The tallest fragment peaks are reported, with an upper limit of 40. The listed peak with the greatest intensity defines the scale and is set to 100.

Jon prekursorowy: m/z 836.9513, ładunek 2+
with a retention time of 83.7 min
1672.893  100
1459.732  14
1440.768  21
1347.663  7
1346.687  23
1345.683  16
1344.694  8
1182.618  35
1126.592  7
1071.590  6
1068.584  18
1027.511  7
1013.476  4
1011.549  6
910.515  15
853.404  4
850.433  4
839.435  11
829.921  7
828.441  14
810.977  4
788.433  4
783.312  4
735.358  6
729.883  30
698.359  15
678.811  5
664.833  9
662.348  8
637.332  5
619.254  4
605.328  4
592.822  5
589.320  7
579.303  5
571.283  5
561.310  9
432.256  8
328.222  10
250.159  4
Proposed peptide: TIIYNGTLVHEVWK
Conf.: confident, 99%
Competing matches: nothing close
Modified residues: none | Elemental formula: C79H121N19O21 | Calculated mass: 1671.8984 Da | Error: -6.2 ppm | Backbone bonds with an ion: 9 of 13 | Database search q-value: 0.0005 | Protein: Protein-glutamine gamma-glutamyltransferase E (TGM3, Q08188) | Location: 523-536 | Organism: Homo sapiens | Observed mass: 1671.888 Da
Peak assignments: {"328.222": "b3", "432.256": "y3", "561.310": "y4", "605.328": "b5", "662.348": "b6", "664.833": "y11-NH3++", "698.359": "y5", "729.883": "y12++", "828.441": "precursor-NH3++", "910.515": "y7", "1011.549": "y8", "1068.584": "y9", "1182.618": "y10", "1345.683": "y11", "1346.687": "y11 M+1", "1440.768": "y12-H2O", "1672.893": "precursor"}

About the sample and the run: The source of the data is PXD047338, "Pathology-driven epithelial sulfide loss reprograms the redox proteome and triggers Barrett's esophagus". The sample was obtained from Homo sapiens. Sample conditions: material: esophageal biopsy. Digestion was done with trypsin. Acquisition instrument: timsTOF Pro 2.